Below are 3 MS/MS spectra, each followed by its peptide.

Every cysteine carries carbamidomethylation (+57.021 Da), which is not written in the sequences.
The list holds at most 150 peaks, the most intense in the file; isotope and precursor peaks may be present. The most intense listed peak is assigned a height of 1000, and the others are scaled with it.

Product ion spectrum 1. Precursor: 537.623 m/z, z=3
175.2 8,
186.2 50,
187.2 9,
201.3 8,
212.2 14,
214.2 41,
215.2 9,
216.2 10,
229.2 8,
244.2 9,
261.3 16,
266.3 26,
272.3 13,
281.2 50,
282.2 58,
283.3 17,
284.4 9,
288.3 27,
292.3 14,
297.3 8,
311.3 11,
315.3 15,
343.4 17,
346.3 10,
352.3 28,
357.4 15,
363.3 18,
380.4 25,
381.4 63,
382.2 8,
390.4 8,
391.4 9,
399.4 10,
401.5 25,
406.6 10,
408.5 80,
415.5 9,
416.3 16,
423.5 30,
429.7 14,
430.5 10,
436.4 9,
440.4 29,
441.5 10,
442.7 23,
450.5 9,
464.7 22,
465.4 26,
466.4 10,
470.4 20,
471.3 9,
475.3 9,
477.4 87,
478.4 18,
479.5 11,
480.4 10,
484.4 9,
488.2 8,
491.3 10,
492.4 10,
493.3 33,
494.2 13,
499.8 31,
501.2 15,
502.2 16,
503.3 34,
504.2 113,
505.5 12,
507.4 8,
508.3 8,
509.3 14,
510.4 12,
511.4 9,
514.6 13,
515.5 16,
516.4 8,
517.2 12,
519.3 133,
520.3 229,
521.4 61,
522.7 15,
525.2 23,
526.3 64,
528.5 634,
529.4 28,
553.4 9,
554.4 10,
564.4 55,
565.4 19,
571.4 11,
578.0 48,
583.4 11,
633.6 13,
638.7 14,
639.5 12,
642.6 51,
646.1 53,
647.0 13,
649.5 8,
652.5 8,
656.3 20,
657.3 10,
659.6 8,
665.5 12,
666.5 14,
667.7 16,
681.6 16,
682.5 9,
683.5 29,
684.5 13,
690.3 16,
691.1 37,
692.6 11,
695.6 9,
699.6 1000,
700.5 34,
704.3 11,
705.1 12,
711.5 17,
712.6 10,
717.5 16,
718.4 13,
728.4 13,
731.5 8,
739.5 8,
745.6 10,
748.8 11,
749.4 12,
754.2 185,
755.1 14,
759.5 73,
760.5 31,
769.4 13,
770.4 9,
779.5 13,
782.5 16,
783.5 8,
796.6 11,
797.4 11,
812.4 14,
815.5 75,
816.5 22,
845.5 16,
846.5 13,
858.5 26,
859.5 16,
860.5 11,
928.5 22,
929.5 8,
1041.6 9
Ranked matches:
#1 NVNELIIPFSAEHK	0.99
Protein: Dual oxidase maturation factor 1 (CGI_10023211, K1R7Y4)
Peak assignments: a2 at 186.2 | b2 at 214.2 | y2-H2O at 266.3 | y7 2+ at 408.5 | y8 2+ at 464.7 | b10 2+ at 564.4 | y10 2+ at 578.0 | y11 2+ at 642.6 | b6 at 683.5 | b6 M+1 at 684.5 | y12 2+ at 699.6 | y7 at 815.5 | y7 M+1 at 816.5 | y8 at 928.5 | y8 M+1 at 929.5

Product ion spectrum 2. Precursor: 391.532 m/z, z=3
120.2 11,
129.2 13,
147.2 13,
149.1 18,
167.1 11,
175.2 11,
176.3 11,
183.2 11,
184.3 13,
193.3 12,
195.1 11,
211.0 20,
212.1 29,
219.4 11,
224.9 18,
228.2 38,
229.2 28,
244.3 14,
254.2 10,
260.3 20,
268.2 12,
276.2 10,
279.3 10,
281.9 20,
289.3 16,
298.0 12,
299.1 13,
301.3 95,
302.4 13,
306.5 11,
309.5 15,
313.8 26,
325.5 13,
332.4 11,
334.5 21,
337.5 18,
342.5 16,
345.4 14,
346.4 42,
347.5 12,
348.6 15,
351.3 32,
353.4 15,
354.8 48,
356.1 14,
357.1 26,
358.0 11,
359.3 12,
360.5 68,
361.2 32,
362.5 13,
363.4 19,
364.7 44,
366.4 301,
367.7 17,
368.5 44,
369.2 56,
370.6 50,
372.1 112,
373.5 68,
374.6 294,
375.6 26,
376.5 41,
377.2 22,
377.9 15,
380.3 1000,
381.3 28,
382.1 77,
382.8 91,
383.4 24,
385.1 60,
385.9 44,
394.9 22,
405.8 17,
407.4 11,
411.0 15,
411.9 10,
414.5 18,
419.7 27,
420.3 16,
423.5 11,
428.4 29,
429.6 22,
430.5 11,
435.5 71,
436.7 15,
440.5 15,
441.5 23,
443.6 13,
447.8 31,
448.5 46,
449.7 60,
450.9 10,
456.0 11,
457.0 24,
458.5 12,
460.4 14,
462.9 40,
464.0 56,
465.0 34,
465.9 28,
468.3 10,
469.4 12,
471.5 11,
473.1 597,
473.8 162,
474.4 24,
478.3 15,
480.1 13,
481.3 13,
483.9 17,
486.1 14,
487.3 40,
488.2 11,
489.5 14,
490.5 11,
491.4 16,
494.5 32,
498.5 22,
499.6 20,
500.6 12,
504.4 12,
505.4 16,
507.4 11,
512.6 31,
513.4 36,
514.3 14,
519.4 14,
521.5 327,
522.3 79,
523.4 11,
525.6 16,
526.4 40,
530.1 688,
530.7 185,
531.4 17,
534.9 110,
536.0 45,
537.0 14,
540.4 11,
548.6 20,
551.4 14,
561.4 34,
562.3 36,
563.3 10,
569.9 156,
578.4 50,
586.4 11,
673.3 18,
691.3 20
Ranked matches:
#1 NNRPENFGPK	0.99
Peak assignments: y3 at 301.3 | y8 2+ at 473.1 | y9 2+ at 530.1 | y5 at 562.3 | y5 M+1 at 563.3

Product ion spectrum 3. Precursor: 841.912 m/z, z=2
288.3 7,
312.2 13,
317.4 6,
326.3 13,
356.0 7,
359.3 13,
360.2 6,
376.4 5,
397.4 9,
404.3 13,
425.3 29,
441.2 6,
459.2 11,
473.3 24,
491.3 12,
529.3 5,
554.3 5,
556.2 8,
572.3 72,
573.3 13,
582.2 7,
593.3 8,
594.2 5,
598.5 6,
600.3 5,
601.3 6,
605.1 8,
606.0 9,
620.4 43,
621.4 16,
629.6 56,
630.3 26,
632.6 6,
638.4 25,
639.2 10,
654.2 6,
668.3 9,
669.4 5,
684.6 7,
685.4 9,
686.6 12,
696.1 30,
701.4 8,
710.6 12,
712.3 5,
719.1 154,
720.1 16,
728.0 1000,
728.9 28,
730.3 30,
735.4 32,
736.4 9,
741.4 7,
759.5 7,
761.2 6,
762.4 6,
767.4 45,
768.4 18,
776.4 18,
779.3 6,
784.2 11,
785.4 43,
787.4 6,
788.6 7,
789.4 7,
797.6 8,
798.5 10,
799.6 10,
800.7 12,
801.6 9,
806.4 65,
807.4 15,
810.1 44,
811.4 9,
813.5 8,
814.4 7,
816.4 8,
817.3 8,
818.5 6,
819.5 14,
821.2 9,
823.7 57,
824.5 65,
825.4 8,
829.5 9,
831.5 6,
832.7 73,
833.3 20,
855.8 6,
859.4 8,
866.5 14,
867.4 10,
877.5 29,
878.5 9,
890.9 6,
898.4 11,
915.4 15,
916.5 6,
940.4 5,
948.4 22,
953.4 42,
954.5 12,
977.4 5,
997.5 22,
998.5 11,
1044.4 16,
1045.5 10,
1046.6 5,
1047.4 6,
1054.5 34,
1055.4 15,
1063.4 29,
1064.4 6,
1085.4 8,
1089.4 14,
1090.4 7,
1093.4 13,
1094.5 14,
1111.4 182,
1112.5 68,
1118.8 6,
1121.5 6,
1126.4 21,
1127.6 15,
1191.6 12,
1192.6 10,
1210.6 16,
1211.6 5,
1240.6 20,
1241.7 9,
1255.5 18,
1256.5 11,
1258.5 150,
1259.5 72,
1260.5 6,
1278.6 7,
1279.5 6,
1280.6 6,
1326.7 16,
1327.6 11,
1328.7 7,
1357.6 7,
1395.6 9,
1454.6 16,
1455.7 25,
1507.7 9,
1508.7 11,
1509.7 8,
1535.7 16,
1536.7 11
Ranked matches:
#1 IDPVFGTM[Oxidation]ADFNALR	0.99
Protein: Glycosyl hydrolase family 13 catalytic domain-containing protein (A0A8W8I5U2)
Peak assignments: b4 at 425.3 | y4 at 473.3 | b5 at 572.3 | b5 M+1 at 573.3 | y5 at 620.4 | y5 M+1 at 621.4 | y13-H2O 2+ at 719.1 | y13 2+ at 728.0 | b7 at 730.3 | y6 at 735.4 | y6 M+1 at 736.4 | y14 2+ at 785.4 | y7 at 806.4 | y7 M+1 at 807.4 | b8 at 877.5 | b8 M+1 at 878.5 | b9 at 948.4 | y8 at 953.4 | y8 M+1 at 954.5 | y9 at 1054.5 | y9 M+1 at 1055.4 | b10 at 1063.4 | b10 M+1 at 1064.4 | y10 at 1111.4 | y10 M+1 at 1112.5 | y11 at 1258.5 | y11 M+1 at 1259.5

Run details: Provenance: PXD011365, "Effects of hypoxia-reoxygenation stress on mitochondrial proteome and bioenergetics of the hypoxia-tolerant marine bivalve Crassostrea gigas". organism=Magallana gigas. The sample: material: gill mitochondria; extract: phosphoprotein-enriched mitochondrial proteins. Digestion was done with trypsin. Fragment tolerance: 0.5 m/z.